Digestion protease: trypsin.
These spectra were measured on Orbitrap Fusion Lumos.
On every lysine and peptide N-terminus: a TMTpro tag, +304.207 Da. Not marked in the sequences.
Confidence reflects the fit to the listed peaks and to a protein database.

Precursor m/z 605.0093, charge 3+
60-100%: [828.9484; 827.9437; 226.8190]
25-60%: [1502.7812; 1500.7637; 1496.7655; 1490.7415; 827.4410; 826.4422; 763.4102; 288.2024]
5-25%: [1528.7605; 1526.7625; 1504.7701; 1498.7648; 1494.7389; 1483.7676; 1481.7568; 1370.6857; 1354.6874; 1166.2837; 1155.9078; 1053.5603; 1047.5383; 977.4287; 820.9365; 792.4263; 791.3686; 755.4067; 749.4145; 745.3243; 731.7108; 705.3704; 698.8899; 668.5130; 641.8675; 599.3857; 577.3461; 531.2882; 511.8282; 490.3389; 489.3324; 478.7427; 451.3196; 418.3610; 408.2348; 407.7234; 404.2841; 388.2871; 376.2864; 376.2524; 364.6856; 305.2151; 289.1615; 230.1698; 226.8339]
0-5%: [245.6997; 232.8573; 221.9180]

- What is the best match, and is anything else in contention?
  #1 VKGEMENELR (99%)

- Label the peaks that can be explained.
  288.20	y2
305.22	whole tag
376.29	a1
404.28	b1
511.83	b4++
531.29	y4
577.35	b5++
641.87	b6++
698.89	b7++
705.37	y9++
763.41	b8++
791.37	y6
977.43	y8

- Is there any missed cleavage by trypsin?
  Uncut after K2; total 1.

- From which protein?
  Nucleoside-diphosphate-sugar epimerases (Bd1175, Q6MNR3), residues 133 to 142.

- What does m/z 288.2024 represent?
  Ion: y2. m/z: 288.2024. Corresponds to the last 2 residues (LR), charge 1+.

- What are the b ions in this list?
  b1, b4, b5, b6, b7 and b8.